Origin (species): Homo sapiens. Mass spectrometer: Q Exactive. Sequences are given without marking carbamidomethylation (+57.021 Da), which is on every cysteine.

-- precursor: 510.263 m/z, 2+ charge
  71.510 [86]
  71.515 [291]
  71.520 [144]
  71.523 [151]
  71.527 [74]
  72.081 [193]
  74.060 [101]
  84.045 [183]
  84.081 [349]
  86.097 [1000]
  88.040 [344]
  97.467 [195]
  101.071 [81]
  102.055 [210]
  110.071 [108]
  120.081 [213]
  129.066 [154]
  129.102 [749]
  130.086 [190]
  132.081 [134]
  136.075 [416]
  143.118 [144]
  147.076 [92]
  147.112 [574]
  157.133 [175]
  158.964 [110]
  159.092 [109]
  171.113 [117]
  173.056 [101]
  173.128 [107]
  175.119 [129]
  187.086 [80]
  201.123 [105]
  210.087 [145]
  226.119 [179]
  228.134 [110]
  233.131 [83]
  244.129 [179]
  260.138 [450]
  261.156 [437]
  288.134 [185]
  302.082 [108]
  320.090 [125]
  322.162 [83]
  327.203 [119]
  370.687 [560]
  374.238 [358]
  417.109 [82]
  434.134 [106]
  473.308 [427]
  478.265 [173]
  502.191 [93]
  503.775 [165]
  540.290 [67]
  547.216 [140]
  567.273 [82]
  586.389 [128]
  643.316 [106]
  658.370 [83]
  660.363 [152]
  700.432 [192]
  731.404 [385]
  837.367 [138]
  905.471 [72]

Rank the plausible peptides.
DGM[Oxidation]NIVLNK
Estimated probability: 99%

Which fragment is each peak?
72.08 [V immonium], 84.08 [K-NH3 immonium], 86.10 [L/I immonium], 88.04 [a1], 129.10 [y1-H2O], 130.09 [y1-NH3], 147.11 [y1], 173.06 [b2], 244.13 [y2-NH3], 261.16 [y2], 302.08 [b3-H2O], 320.09 [b3], 327.20 [internal-NIV], 374.24 [y3], 417.11 [b4-NH3], 434.13 [b4], 473.31 [y4], 478.27 [precursor-CH4SO++], 547.22 [b5], 586.39 [y5], 700.43 [y6]

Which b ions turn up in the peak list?
b2, b3, b4 and b5.

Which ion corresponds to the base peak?
m/z 86.097 is due to L/I immonium, that is, the immonium ion of leucine or isoleucine.